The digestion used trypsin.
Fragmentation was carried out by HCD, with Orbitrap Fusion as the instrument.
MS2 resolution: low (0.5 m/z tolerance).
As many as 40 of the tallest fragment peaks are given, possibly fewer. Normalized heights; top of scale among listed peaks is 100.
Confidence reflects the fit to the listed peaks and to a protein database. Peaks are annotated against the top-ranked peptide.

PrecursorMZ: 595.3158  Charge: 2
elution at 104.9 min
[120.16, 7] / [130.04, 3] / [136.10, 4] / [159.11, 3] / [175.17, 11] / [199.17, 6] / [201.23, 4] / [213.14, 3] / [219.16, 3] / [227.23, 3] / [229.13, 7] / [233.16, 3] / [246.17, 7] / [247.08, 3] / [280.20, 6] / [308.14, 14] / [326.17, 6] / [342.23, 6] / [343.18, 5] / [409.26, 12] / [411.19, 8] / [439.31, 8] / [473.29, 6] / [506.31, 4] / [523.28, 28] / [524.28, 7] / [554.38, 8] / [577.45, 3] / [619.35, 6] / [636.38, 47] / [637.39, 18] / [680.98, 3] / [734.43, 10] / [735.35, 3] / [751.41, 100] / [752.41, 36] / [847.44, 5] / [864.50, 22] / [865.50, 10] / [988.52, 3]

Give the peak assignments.
136.10 -> Imm-Y, 175.17 -> y1, 213.14 -> b2, 229.13 -> y2-17, 246.17 -> y2, 308.14 -> b3-18, 326.17 -> b3, 409.26 -> y3, 411.19 -> a4, 439.31 -> b4, 506.31 -> y4-17, 523.28 -> y4, 524.28 -> y4 isotope, 554.38 -> b5, 619.35 -> y5-17, 636.38 -> y5, 637.39 -> y5 isotope, 734.43 -> y6-17, 735.35 -> y6-17 isotope, 751.41 -> y6, 752.41 -> y6 isotope, 847.44 -> y7-17, 864.50 -> y7, 865.50 -> y7 isotope

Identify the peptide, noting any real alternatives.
{"[Gln->pyro-Glu]-QTLLDLNYAR": "99%"}

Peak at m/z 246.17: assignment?
m/z 246.17 is due to y2, that is, the last 2 residues (AR), charge 1+.

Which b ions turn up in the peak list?
b2, b3, b4 and b5.

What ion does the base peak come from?
The peak at m/z 751.41 is y6: the last 6 residues (DLNYAR), charge 1+.

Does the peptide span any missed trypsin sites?
Zero missed sites.